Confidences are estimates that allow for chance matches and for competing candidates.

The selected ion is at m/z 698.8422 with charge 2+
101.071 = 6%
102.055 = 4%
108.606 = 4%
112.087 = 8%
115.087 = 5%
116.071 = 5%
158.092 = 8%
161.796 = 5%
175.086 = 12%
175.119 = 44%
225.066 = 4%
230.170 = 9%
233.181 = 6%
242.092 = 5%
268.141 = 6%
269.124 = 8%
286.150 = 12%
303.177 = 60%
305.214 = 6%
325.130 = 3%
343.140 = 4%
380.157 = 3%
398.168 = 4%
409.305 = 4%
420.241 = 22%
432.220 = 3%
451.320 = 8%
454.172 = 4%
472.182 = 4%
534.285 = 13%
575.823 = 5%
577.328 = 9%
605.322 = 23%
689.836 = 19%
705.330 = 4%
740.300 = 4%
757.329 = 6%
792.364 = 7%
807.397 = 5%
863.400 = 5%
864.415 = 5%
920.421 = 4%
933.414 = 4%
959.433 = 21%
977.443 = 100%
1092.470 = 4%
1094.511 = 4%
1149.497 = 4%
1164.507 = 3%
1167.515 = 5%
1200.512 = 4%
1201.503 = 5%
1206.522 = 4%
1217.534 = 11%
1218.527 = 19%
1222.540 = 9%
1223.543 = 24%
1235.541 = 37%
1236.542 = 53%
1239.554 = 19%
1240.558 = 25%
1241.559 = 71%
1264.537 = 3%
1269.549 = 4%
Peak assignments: 175.119 y1, 303.177 y2, 432.220 y3, 792.364 y6, 863.400 y7, 920.421 y8, 977.443 y9, 420.241 b1, 534.285 b3, 605.322 b4, 807.397 b5, 864.415 b6, 1094.511 b8, 158.092 y1-NH3, 286.150 y2-NH3, 959.433 y9-H2O, 577.328 a4, 689.836 prec-H2O 2+, 101.071 imm(Q), 102.055 imm(E), 112.087 imm(R-NH3), 305.214 cleaved tag
Proposed peptide: (+304.21)-DGGAW(+15.99)GTEQR
Match confidence: high, 90%
Other possibilities: none
Modified residues: a TMTpro tag on the N-terminus and oxidation on W5
Formula: C52[13C]7H90N16[15N]2O21
Mass error: -0.4 ppm
Intensity explained: 47%
Protein match: Galectin-1 (LGALS1, P09382)
Position in protein: 65-74
Neutral mass: 1395.670 Da

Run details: The sample analysed here came from Homo sapiens. The sample: strain: PC3; fraction: 18. Proteolysis was carried out with trypsin. Measured on Q Exactive (HCD).